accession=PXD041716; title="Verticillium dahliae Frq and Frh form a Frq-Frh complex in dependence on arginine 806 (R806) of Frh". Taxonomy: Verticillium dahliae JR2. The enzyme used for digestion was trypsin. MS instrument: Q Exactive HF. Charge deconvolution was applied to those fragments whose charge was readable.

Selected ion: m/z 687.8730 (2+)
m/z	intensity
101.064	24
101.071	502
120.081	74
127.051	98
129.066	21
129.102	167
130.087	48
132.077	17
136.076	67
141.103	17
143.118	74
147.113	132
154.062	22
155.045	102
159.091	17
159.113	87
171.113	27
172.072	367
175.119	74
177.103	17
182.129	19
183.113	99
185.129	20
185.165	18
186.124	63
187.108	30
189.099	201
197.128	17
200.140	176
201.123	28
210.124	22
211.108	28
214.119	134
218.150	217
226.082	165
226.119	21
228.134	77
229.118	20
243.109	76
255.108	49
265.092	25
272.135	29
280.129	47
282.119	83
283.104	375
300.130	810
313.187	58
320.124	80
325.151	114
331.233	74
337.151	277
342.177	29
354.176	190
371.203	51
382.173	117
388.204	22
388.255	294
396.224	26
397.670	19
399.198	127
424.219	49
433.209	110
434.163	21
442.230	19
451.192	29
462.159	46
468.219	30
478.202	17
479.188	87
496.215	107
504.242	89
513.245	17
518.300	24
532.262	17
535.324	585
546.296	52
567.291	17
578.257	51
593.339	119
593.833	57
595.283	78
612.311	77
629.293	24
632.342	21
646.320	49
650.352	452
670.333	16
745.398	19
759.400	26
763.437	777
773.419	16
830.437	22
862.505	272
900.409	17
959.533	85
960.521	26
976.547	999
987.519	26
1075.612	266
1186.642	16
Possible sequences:
1. GNQVNVIDFGLAK 99%
Modifications: none
Mass error: +0.8 ppm
Intensity explained: 76%
Precursor neutral mass: 1373.731 Da
Order not shown by the fragments: G1-N2
Matched peaks:
y1: 147.113
y2: 218.150
y3: 331.233
y4: 388.255
y5: 535.324
y6: 650.352
y7: 763.437
y8: 862.505
y9: 976.547
y10: 1075.612
b2: 172.072
b3: 300.130
b4: 399.198
b5: 513.245
b6: 612.311
y1-H2O: 129.102
y1-NH3: 130.087
y2-H2O: 200.140
y2-NH3: 201.123
y5-NH3: 518.300
y6-H2O: 632.342
y11-NH3: 1186.642
y11-H2O^2: 593.339
y11-NH3^2: 593.833
b2-H2O: 154.062
b2-NH3: 155.045
b3-H2O: 282.119
b3-NH3: 283.104
b4-NH3: 382.173
b5-NH3: 496.215
b6-NH3: 595.283
a3: 272.135
a4: 371.203
internal GL-CO: 143.118
internal GL: 171.113
internal LA: 185.129
internal VN-CO: 186.124
internal VN: 214.119
internal QV: 228.134
internal ID: 229.118
internal NQ: 243.109
internal VNV: 313.187
internal DFG: 320.124
internal NQV: 342.177
internal IDFG: 433.209
internal NVID: 442.230
imm(Q): 101.071
imm(F): 120.081